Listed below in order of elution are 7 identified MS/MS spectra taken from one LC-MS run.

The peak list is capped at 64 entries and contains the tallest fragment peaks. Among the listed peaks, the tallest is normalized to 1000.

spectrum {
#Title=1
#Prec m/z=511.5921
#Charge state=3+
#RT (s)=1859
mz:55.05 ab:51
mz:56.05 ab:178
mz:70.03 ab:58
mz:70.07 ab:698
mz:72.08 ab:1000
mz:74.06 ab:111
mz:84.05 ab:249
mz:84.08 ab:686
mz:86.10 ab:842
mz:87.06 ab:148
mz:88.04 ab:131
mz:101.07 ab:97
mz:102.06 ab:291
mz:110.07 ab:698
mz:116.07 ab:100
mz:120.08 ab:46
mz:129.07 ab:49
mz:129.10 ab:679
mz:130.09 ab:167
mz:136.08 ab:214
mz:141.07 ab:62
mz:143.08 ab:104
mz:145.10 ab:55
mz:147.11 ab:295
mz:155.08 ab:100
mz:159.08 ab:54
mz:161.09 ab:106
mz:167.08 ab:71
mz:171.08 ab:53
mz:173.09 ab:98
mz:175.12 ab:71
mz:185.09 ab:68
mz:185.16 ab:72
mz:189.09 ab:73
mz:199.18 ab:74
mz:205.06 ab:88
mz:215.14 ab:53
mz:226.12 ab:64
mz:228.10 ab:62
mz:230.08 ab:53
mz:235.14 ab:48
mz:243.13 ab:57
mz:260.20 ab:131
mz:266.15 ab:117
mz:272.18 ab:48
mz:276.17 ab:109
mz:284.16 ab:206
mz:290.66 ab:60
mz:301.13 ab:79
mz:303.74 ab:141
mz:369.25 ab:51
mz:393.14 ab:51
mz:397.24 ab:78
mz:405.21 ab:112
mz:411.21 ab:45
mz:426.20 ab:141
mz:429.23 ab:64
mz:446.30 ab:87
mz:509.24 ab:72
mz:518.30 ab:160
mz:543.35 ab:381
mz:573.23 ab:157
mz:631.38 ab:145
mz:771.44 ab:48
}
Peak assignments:
y1 +K	147.11
y1++	74.06
y2 +I	260.20
y4 +SV	446.30
y5 +P	543.35
y5++	272.18
y1-H2O	129.10
y1-NH3	130.09
y4-NH3++	215.14
b4-H2O	426.20
b5-H2O	573.23
a1	102.06
a2	173.09
internal-PS-H2O	167.08
internal-PS	185.09
internal-DN	230.08
internal-PSV-H2O	266.15
internal-PSV	284.16
internal-PSVI	397.24
immonium P	70.07
immonium V	72.08
immonium E-H2O	84.05
immonium K-NH3	84.08
immonium L/I	86.10
immonium N	87.06
immonium D	88.04
Proposed peptide: EAKDM[Oxidation]VDNAPSVIK
P(correct): 90%
Further peaks fit a co-eluting peptide: STGM[Oxidation]IIETR, 2+, precursor 512.26. Ions: y1 175.12, b2 189.09, y2 276.17, b4 393.14, y3 405.21, y4 518.30, y5 631.38

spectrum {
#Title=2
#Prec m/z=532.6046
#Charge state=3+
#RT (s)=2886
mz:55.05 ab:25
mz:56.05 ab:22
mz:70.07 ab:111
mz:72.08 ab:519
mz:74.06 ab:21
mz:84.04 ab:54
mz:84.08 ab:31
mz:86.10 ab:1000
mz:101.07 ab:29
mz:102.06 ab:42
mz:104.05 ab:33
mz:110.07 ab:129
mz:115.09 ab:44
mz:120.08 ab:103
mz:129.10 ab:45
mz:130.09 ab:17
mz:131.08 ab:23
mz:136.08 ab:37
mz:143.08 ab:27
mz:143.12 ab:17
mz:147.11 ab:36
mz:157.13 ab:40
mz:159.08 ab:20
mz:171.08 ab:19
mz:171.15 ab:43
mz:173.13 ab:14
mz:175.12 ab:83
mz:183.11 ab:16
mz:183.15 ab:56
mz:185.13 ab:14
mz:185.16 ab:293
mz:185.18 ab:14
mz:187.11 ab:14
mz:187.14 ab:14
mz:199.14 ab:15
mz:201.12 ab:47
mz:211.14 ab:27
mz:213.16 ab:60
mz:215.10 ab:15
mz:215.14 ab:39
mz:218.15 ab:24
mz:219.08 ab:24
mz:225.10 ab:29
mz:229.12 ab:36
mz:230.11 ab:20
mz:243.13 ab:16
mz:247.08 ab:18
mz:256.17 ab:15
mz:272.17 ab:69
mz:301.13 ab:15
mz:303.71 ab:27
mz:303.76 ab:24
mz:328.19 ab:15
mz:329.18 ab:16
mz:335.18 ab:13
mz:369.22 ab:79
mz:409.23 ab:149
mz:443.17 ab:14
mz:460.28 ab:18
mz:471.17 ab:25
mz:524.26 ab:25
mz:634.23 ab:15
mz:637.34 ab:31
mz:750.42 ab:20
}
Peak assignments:
y1 +R	175.12
y2 +P	272.17
y3 +H	409.23
y4 +D	524.26
y5 +L	637.34
y6 +L	750.42
b2 +LV	213.16
b3 +D	328.19
a2	185.16
internal-VD-CO	187.11
internal-LD-CO	201.12
internal-VD	215.10
internal-MS	219.08
internal-SH	225.10
internal-LD	229.12
internal-DM	247.08
internal-HY	301.13
internal-DMSH	471.17
immonium P	70.07
immonium V	72.08
immonium L/I	86.10
immonium M	104.05
immonium H	110.07
immonium Y	136.08
Proposed peptide: LVDMSHYLLDHPR
P(correct): 99%

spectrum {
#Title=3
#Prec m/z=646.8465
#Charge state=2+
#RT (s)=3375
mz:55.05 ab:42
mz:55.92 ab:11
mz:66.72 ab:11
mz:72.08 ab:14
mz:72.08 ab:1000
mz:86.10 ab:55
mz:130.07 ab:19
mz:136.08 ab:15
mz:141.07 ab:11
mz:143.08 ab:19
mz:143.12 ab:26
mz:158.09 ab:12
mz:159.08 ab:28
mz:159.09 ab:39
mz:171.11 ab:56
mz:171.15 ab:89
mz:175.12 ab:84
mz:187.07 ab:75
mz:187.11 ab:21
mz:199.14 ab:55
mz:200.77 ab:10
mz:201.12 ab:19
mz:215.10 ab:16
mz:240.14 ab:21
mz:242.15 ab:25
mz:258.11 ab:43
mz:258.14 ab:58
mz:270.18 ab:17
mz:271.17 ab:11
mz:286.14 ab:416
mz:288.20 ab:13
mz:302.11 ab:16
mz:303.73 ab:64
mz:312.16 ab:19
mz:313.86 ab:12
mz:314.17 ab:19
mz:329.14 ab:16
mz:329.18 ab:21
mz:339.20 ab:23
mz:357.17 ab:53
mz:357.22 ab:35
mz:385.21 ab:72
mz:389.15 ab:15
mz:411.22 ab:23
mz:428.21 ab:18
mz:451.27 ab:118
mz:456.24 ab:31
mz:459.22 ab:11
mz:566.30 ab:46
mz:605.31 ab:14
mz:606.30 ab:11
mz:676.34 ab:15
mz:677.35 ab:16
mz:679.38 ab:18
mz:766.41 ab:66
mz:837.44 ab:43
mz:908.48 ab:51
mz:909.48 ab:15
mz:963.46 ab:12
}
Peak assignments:
y1 +R	175.12
y2 +L	288.20
y3 +Y	451.27
y4 +D	566.30
y5 +L	679.38
y6 +S	766.41
y7 +A	837.44
y8 +A	908.48
b2 +AD	187.07
b3 +V	286.14
b4 +V	385.21
b5 +A	456.24
y1-NH3	158.09
y2-NH3	271.17
a2	159.08
a3	258.14
a4	357.22
internal-AA	143.08
internal-VA-CO	143.12
internal-VA	171.11
internal-VV-CO	171.15
internal-DV-CO	187.11
internal-VV	199.14
internal-SL	201.12
internal-DV	215.10
internal-VAA	242.15
internal-VVA	270.18
internal-DVV	314.17
internal-VAAS	329.18
immonium V	72.08
immonium L/I	86.10
immonium Y	136.08
Proposed peptide: ADVVAASLDYLR
P(correct): 99%

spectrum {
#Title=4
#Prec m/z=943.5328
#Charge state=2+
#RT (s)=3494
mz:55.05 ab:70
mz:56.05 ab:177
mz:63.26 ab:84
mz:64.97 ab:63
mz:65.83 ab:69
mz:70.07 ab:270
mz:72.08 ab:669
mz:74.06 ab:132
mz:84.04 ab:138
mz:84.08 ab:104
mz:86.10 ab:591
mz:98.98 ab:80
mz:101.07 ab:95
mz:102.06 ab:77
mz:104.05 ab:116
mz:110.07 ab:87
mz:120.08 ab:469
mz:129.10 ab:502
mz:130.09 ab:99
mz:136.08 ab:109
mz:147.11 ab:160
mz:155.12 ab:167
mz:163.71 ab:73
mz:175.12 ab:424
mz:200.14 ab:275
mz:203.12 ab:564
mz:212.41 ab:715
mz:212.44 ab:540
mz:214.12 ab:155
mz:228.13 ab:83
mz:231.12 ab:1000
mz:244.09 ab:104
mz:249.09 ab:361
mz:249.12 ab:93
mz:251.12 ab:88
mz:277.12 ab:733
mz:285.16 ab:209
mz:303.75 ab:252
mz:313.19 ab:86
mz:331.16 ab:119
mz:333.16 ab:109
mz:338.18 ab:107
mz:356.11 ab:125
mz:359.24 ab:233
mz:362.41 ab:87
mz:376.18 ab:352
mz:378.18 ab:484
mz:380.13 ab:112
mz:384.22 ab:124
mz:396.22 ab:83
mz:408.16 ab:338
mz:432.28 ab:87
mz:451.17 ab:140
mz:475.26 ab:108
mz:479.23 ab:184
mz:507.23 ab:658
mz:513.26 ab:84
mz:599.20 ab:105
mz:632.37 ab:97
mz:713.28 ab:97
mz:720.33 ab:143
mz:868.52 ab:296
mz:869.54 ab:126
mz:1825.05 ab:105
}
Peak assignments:
y1 +R	175.12
y3 +AL	359.24
y8	868.52
b2 +VM	231.12
b3 +F	378.18
b4 +E	507.23
b7 +VGG	720.33
y13-NH3++	632.37
a2	203.12
a4	479.23
internal-AK	200.14
internal-VGG	214.12
internal-GVA	228.13
internal-FE	277.12
internal-GGVA	285.16
internal-VGGV	313.19
internal-FEV	376.18
internal-MFE	408.16
immonium P	70.07
immonium V	72.08
immonium E-H2O	84.04
immonium K-NH3	84.08
immonium L/I	86.10
immonium E	102.06
immonium M	104.05
immonium F	120.08
Proposed peptide: VMFEVGGVAKPVALEALR
P(correct): 90%

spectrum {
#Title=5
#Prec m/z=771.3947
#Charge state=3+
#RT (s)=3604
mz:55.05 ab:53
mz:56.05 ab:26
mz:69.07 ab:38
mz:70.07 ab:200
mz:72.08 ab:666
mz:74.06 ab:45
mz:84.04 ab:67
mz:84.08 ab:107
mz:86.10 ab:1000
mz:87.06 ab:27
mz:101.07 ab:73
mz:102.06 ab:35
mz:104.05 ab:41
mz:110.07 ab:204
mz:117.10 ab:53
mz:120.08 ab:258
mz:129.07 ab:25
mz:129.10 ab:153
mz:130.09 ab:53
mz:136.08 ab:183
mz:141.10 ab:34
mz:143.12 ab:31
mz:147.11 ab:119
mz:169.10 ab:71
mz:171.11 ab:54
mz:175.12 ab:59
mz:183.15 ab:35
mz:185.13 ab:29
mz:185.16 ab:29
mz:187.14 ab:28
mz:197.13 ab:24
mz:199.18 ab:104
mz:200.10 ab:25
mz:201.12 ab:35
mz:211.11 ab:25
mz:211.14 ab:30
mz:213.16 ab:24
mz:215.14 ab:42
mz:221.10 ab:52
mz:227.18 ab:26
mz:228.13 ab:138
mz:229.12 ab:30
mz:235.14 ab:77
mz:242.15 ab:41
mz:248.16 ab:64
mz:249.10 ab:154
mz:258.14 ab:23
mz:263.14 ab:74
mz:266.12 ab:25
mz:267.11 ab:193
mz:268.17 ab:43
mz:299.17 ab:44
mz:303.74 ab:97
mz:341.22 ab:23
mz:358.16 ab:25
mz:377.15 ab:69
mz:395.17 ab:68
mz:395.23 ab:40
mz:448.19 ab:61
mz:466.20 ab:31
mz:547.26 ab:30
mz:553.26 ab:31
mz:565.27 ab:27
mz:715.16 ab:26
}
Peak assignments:
y1 +K	147.11
y1++	74.06
y2 +T	248.16
y3 +F	395.23
b2 +EH	267.11
b3 +Q	395.17
b4 +A	466.20
b5 +V	565.27
y1-H2O	129.10
y1-NH3	130.09
y4-NH3++	263.14
b2-H2O	249.10
b3-H2O	377.15
b4-H2O	448.19
b5-H2O	547.26
a1	102.06
internal-AG	129.07
internal-AV-CO	143.12
internal-AV	171.11
internal-AI	185.13
internal-VI-CO	185.16
internal-QA	200.10
internal-VI	213.16
internal-IAG	242.15
internal-HQ	266.12
internal-QAV	299.17
immonium V	72.08
immonium E-H2O	84.04
immonium K-NH3	84.08
immonium L/I	86.10
immonium Q	101.07
immonium H	110.07
immonium F	120.08
Proposed peptide: EHQAVVIGTDHAAEAIAGFFTK
P(correct): 90%

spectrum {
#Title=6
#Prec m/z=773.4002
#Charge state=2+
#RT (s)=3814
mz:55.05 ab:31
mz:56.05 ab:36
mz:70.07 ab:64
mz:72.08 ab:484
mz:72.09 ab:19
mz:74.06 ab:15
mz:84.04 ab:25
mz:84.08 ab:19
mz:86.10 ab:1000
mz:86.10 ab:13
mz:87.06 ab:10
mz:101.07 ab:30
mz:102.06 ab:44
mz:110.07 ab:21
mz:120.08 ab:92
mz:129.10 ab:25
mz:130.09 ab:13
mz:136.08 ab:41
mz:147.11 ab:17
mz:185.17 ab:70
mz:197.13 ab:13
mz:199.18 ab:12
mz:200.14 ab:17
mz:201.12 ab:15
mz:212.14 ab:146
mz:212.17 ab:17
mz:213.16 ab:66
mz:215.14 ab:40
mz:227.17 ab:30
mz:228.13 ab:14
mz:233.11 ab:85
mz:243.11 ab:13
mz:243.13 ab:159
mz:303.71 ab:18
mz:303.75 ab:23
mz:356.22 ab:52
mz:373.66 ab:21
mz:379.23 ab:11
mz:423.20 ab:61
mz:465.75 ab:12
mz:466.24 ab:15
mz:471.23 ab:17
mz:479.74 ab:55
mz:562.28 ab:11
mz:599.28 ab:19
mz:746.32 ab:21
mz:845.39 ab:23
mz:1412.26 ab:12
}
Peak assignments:
y2 +VD	233.11
b5	471.23
b6 +Q	599.28
b7 +M[Oxidation]	746.32
b7++	373.66
b8 +V	845.39
b8++	423.20
b9++ +I	479.74
internal-VI-CO	185.17
internal-IL-CO	199.18
internal-VI	213.16
internal-LE-CO	215.14
internal-IL	227.17
internal-LE	243.13
internal-ILE	356.22
immonium V	72.08
immonium E-H2O	84.04
immonium L/I	86.10
immonium Q	101.07
immonium E	102.06
Proposed peptide: RGDAAQM[Oxidation]VILELVD
P(correct): 90%

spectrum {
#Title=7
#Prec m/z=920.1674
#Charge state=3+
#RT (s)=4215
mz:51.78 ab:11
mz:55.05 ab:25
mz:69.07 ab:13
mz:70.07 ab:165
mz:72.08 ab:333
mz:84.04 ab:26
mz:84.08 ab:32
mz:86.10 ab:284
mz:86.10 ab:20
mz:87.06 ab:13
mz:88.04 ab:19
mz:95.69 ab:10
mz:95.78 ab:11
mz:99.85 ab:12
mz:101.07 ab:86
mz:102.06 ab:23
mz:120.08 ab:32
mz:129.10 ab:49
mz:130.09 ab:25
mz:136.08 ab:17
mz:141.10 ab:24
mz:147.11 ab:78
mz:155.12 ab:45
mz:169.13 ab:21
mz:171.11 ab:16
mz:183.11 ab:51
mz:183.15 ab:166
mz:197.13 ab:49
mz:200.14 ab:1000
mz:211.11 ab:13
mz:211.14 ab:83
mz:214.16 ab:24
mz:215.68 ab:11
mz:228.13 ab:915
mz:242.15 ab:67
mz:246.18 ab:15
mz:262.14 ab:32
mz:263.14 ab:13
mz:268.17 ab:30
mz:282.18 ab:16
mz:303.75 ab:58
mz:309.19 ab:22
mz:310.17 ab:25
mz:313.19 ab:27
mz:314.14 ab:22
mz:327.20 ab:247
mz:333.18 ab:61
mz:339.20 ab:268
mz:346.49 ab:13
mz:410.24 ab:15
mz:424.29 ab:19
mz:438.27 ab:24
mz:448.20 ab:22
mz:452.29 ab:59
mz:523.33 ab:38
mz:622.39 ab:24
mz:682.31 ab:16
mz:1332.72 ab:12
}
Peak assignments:
y1 +K	147.11
y2 +D	262.14
y3 +A	333.18
y4 +D	448.20
y6 +SF	682.31
b2 +NI	228.13
b3 +V	327.20
y1-H2O	129.10
y1-NH3	130.09
b2-NH3	211.11
b3-H2O	309.19
b3-NH3	310.17
a1	87.06
a2	200.14
internal-VP-CO	169.13
internal-AV	171.11
internal-PI-CO	183.15
internal-VP	197.13
internal-PI	211.14
internal-IQ-CO	214.16
internal-IQ	242.15
internal-QIA	313.19
internal-PIQ	339.20
internal-VPIQ	438.27
internal-PIQI	452.29
internal-PIQIA	523.33
internal-PIQIAV	622.39
immonium P	70.07
immonium V	72.08
immonium E-H2O	84.04
immonium K-NH3	84.08
immonium L/I	86.10
immonium D	88.04
immonium Q	101.07
immonium E	102.06
immonium F	120.08
Proposed peptide: NIVPIQIAVESVVSRPQFVSFDADK
P(correct): 90%

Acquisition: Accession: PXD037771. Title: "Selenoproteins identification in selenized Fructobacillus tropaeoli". Sample source (organism): Fructobacillus tropaeoli. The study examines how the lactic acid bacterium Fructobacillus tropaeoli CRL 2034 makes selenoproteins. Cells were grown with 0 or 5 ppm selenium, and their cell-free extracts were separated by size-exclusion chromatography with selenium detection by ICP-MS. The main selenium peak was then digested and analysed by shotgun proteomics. Sample details: strain: CRL 2034; material: cell-free extract; medium: MRSf; time: 24 h growth; extract: size-exclusion chromatography selenium peak fraction, trypsin digest. Digestion enzyme: trypsin. Mass spectrometer Q Exactive HF, fragmentation HCD.